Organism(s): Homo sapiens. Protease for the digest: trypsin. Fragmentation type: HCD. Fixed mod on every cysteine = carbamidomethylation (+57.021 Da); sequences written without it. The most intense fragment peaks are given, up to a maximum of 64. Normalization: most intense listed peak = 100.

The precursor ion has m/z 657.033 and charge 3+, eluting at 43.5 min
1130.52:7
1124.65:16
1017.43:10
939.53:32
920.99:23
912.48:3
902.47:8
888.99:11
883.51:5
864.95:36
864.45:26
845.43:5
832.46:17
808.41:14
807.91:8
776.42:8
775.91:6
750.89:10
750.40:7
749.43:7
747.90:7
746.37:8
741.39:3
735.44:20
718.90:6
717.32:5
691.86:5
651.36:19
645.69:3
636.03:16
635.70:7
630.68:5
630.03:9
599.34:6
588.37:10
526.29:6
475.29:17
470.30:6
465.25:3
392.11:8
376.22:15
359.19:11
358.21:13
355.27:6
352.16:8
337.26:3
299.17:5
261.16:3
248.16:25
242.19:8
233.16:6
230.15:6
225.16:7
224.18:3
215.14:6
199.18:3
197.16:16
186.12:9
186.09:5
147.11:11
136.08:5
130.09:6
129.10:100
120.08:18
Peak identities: y1-H2O = 129.10, y15 2+ M+1 = 864.95, y8 = 939.53, y15 2+ = 864.45, y2 = 248.16, y16 2+ = 920.99, y6 = 735.44, Imm-F = 120.08, y4 = 475.29, y15-CH4SO 2+ = 832.46, precursor-CH4SO 3+ M+1 = 636.03, y10 = 1124.65, y3 = 376.22, y14 2+ M+1 = 808.41, y3-H2O = 358.21, y3-NH3 = 359.19, y16-CH4SO 2+ = 888.99, y1 = 147.11, y5 = 588.37, internal-GK = 186.12, y14-CH4SO 2+ M+1 = 776.42, internal-GFF = 352.16, b8 = 902.47, y14 2+ = 807.91, b2 = 242.19, b6 = 746.37, internal-DEM(ox) = 392.11, precursor-CH4SO 3+ = 635.70, b13 2+ = 747.90, y13 2+ = 750.40, b2-NH3 = 225.16, b3 = 355.27, internal-FL-CO = 233.16, y1-NH3 = 130.09, y14-CH4SO 2+ = 775.91, y2-H2O = 230.15, b4 = 470.30, b5 = 599.34, b2-H2O = 224.18, internal-GFFL = 465.25, internal-FL = 261.16, y13-H2O 2+ = 741.39, y16-NH3 2+ = 912.48, b3-H2O = 337.26
Top candidate: KLIDEM(ox)VGKGFFLVQTK
Estimated confidence: very strong
Modified residues: oxidation on M6 | Monoisotopic mass: 1968.0754 Da | Cleavages seen: 15 of 16 | Stretches of unproven order: G10-F11